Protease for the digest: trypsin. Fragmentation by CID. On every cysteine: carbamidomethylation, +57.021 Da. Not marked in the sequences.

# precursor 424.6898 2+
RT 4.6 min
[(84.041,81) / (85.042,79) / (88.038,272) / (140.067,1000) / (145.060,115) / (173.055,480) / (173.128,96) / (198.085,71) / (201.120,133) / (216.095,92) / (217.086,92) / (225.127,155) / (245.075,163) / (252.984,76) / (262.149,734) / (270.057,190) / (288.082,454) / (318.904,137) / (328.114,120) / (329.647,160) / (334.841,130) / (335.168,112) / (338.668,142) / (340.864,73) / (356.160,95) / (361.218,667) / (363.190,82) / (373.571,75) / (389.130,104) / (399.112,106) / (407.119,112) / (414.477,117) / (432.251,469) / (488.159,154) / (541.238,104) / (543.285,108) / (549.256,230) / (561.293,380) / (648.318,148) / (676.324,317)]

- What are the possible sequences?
  DGDEAVSR [0.99]

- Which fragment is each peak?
  88.038 a1, 145.060 a2, 173.055 b2, 245.075 int(DE), 262.149 y2, 288.082 b3, 338.668 y6++, 361.218 y3, 399.112 b4-H2O, 432.251 y4, 488.159 b5, 543.285 y5-H2O, 561.293 y5, 676.324 y6